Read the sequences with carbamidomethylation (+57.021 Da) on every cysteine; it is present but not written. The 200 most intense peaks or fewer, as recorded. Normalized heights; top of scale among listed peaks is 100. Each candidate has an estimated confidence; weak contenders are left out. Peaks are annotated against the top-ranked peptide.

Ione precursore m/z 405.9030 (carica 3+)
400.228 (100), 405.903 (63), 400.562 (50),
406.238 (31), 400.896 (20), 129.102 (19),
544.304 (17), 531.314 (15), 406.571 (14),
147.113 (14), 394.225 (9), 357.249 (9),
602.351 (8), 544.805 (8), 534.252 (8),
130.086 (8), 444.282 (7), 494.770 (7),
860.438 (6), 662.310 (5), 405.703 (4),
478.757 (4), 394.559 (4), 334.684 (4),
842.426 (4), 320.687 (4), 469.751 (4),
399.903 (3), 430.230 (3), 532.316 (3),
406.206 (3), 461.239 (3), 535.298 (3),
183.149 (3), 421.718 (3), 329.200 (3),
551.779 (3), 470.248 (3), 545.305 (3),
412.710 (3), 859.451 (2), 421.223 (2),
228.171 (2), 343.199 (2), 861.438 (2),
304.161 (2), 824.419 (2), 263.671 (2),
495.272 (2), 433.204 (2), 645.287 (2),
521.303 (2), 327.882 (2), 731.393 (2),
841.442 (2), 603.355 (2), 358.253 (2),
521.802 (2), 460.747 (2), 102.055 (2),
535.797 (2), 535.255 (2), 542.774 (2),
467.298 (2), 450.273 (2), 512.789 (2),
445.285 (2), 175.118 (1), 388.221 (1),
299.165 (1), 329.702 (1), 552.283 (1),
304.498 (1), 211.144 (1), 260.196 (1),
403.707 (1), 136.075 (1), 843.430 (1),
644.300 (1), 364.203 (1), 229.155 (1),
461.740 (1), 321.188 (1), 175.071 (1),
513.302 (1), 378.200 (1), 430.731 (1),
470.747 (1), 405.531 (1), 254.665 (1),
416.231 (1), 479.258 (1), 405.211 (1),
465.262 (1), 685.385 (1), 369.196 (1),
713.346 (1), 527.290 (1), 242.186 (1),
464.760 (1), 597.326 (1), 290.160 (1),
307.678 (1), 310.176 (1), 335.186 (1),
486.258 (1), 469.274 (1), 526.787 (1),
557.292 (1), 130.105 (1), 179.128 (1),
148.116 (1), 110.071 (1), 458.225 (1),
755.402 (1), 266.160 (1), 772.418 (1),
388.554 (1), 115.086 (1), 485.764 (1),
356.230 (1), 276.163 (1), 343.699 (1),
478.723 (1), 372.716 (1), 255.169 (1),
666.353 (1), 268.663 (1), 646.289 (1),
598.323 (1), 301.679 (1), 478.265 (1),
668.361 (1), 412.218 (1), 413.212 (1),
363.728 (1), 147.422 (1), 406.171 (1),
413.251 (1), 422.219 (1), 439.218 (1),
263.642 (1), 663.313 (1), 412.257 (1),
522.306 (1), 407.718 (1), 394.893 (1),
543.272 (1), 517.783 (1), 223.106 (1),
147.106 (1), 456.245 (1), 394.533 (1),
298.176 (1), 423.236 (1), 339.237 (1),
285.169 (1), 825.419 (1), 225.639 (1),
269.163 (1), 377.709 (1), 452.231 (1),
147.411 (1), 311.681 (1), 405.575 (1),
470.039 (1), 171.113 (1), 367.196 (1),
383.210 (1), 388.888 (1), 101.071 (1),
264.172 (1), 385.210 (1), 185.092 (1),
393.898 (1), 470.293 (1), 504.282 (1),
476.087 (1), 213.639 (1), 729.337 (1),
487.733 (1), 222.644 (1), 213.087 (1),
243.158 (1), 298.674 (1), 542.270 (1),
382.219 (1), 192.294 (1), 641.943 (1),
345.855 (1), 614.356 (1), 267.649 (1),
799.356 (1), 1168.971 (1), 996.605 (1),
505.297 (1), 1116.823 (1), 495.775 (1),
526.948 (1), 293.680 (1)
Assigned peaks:
m/z 102.055: immonium E
m/z 129.102: y1-H2O
m/z 130.086: y1-NH3
m/z 130.105: y1-H2O M+1
m/z 147.113: y1
m/z 148.116: y1 M+1
m/z 175.071: int. SS
m/z 179.128: y3^2
m/z 185.092: int. SP
m/z 211.144: b2-NH3
m/z 213.639: y4-H2O^2
m/z 222.644: y4^2
m/z 228.171: b2
m/z 242.186: y2-H2O
m/z 243.158: b4^2
m/z 260.196: y2
m/z 266.160: y5^2
m/z 298.176: int. SPL
m/z 298.674: b5-H2O^2
m/z 299.165: b5-NH3^2
m/z 301.679: y6^2
m/z 307.678: b5^2
m/z 334.684: b6-NH3^2
m/z 335.186: b6-NH3^2 M+1
m/z 339.237: b3-NH3
m/z 343.199: b6^2
m/z 343.699: b6^2 M+1
m/z 357.249: y3
m/z 358.253: y3 M+1
m/z 377.709: b7-H2O^2
m/z 378.200: b7-NH3^2
m/z 385.210: int. SSPL
m/z 399.903: p-H2O^3
m/z 400.228: p-NH3^3
m/z 400.562: p-NH3^3 M+1
m/z 400.896: p-NH3^3 M+2
m/z 405.903: p^3
m/z 406.238: p^3 M+1
m/z 406.571: p^3 M+2
m/z 421.223: b8-H2O^2
m/z 421.718: b8-NH3^2
m/z 422.219: b8-NH3^2 M+1
m/z 430.230: b8^2
m/z 430.731: b8^2 M+1
m/z 444.282: y4
m/z 445.285: y4 M+1
m/z 458.225: int. KEEA
m/z 467.298: b4-H2O
m/z 469.751: b9-H2O^2
m/z 470.248: b9-H2O^2 M+1
m/z 470.747: b9-H2O^2 M+2
m/z 478.757: b9^2
m/z 479.258: b9^2 M+1
m/z 485.764: y9-H2O^2
m/z 486.258: y9-NH3^2
m/z 494.770: y9^2
m/z 495.272: y9^2 M+1
m/z 495.775: y9^2 M+2
m/z 513.302: y5-H2O
m/z 526.787: b10-NH3^2
m/z 527.290: b10-NH3^2 M+1
m/z 531.314: y5
m/z 532.316: y5 M+1
m/z 535.298: b10^2
m/z 535.797: b10^2 M+1
m/z 544.304: y10^2
m/z 544.805: y10^2 M+1
m/z 545.305: y10^2 M+2
m/z 597.326: b5-NH3
m/z 602.351: y6
m/z 603.355: y6 M+1
m/z 614.356: b5
m/z 668.361: b6-NH3
m/z 685.385: b6
m/z 731.393: y7
m/z 772.418: b7
m/z 841.442: b8-H2O
m/z 842.426: b8-NH3
m/z 843.430: b8-NH3 M+1
m/z 859.451: b8
m/z 860.438: y8
m/z 861.438: y8 M+1
Possible identities: {"KVKEEASSPLK": "99%"}
Calculated monoisotopic mass: 1214.6871 Da; Error: +0.1 ppm; Backbone bonds with an ion: 10 of 10

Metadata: The experiment used HCD for fragmentation. The peptides are synthetic standards.